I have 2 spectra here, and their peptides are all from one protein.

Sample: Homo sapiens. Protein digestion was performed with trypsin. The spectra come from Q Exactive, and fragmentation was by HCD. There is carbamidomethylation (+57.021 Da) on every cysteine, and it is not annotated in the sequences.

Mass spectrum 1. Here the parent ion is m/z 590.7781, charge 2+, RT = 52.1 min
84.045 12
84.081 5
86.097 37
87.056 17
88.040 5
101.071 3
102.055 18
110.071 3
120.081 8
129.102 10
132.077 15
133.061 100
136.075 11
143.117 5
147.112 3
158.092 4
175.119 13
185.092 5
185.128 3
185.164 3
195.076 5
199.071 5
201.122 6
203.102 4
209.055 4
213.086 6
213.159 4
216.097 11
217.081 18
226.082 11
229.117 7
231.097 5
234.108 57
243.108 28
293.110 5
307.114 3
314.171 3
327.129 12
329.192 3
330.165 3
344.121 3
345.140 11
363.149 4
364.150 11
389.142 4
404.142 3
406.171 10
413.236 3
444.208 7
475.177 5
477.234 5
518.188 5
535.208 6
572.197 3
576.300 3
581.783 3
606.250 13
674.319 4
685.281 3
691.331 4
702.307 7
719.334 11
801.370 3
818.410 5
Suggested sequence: NQYEALVETN [secure, 99%]
What each peak is: 84.045: immonium E-H2O, 86.097: immonium L/I, 87.056: a1, 101.071: immonium Q, 102.055: immonium E, 133.061: y1, 136.075: immonium Y, 185.128: internal AL, 185.164: internal LV-CO, 201.122: internal VE-CO, 203.102: internal ET-CO, 213.086: internal ET-H2O, 213.159: internal LV, 216.097: y2-H2O, 217.081: y2-NH3, 226.082: b2-NH3, 229.117: internal VE, 231.097: internal ET, 234.108: y2, 243.108: b2, 293.110: internal YE, 314.171: internal EAL, 330.165: internal VET, 345.140: y3-H2O, 363.149: y3, 364.150: internal YEA, 389.142: b3-NH3, 406.171: b3, 413.236: internal EALV, 444.208: y4-H2O, 477.234: internal YEAL, 518.188: b4-NH3, 535.208: b4, 606.250: b5, 702.307: b6-NH3, 719.334: b6, 801.370: b7-NH3

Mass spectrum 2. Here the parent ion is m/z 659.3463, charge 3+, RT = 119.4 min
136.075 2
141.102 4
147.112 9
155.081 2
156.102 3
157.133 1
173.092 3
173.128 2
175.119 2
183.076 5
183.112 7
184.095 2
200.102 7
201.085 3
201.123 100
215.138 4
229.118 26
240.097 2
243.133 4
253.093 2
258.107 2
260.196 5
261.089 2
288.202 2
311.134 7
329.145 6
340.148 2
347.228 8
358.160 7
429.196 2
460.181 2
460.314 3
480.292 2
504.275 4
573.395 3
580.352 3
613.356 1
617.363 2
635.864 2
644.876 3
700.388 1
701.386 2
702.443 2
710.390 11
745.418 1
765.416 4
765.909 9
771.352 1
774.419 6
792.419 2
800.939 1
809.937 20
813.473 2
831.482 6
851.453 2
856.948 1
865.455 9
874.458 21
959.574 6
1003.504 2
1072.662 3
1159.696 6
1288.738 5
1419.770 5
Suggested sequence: DLEAQMESLKEELLSLK [secure, 99%]
What each peak is: 147.112: y1, 173.092: internal EA-CO, 183.076: internal EA-H2O, 200.102: internal AQ, 201.085: internal EA, 201.123: a2, 215.138: internal LE-CO, 229.118: b2, 243.133: internal LE, 260.196: y2, 261.089: internal ME, 311.134: internal EAQ-H2O, 329.145: internal EAQ, 340.148: b3-H2O, 347.228: y3, 358.160: b3, 429.196: b4, 460.181: internal EAQM, 460.314: y4, 480.292: y8(2+), 573.395: y5, 580.352: y10(2+), 635.864: y11-H2O(2+), 701.386: y12-H2O(2+), 702.443: y6, 710.390: y12(2+), 765.416: y13-H2O(2+), 765.909: y13-NH3(2+), 774.419: y13(2+), 800.939: y14-H2O(2+), 809.937: y14(2+), 813.473: y7-H2O, 831.482: y7, 865.455: y15-H2O(2+), 874.458: y15(2+), 959.574: y8, 1072.662: y9, 1159.696: y10, 1288.738: y11, 1419.770: y12

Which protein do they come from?
Keratin, type I cuticular Ha3-II (KRT33B, Q14525).

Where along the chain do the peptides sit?
DLEAQMESLKEELLSLK (175-191), NQYEALVETN (230-239).

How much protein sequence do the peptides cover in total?
Coverage: 27 of 404 residues, 7%.